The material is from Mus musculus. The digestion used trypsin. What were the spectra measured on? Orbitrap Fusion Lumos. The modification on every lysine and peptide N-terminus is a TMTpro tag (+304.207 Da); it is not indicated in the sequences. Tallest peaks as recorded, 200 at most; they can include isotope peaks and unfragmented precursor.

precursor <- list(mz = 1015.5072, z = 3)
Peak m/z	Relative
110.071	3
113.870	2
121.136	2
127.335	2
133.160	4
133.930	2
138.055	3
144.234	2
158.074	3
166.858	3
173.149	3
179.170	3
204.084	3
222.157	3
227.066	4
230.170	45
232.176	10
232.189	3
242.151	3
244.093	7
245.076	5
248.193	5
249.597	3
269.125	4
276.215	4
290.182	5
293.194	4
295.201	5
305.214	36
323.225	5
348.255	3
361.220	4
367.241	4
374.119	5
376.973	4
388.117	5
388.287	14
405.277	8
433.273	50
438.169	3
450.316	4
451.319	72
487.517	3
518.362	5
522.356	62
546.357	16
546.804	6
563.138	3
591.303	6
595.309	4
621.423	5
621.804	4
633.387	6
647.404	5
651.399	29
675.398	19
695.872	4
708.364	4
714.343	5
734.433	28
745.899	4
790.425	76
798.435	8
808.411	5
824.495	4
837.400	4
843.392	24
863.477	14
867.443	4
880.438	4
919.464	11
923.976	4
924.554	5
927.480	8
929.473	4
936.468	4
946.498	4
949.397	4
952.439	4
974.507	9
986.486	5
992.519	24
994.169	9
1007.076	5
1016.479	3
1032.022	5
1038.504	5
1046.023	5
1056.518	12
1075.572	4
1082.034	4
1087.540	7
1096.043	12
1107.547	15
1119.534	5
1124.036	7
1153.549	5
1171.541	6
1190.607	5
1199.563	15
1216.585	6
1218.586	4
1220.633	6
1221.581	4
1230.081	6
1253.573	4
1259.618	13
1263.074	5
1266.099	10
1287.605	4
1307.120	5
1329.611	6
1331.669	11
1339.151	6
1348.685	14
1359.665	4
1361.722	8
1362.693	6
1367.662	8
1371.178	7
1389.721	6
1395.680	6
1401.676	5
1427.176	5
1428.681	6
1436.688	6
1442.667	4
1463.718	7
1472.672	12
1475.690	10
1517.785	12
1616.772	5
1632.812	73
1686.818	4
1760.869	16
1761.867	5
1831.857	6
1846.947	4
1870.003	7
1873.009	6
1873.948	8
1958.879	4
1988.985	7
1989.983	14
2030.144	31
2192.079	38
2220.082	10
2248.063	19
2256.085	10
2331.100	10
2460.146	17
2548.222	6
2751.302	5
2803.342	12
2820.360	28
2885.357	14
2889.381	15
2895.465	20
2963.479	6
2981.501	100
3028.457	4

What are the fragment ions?
451.319: y1 +K, 522.356: y2 +A, 651.399: y3 +E, 798.435: y4 +M[Oxidation], 927.480: y5 +E, 1056.518: y6 +E, 1171.541: y7 +D, 433.273: b1 +Q, 546.357: b2 +L, 675.398: b3 +E, 790.425: b4 +D, 919.464: b5 +E, 1075.572: b6 +R, 595.309: b7²⁺ +N, 1389.721: b9 +SL, 1517.785: b10 +Q, 1632.812: b11 +D, 1760.869: b12 +Q, 1873.948: b13 +L, 1988.985: b14 +D, 1124.036: b16²⁺ +EE, 633.387: y3-H2O, 734.433: y4-CH4SO, 863.477: y5-CH4SO, 992.519: y6-CH4SO, 1038.504: y6-H2O, 1107.547: y7-CH4SO, 1220.633: y8-CH4SO, 1348.685: y9-CH4SO, 1463.718: y10-CH4SO, 1119.534: y16-NH3²⁺, 2548.222: y19-CH4SO, 1259.618: b8-NH3, 986.486: b14-NH3²⁺, 1253.573: b18-NH3²⁺, 405.277: a1, 518.362: a2, 647.404: a3, 994.169: p-CH4SO³⁺, 374.119: internal-EDE, 305.214: intact tag, 1761.867: b12+i, 1989.983: b14+i

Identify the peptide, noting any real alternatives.
QLEDERNSLQDQLDEEM[Oxidation]EAK
Est. probability: 0.99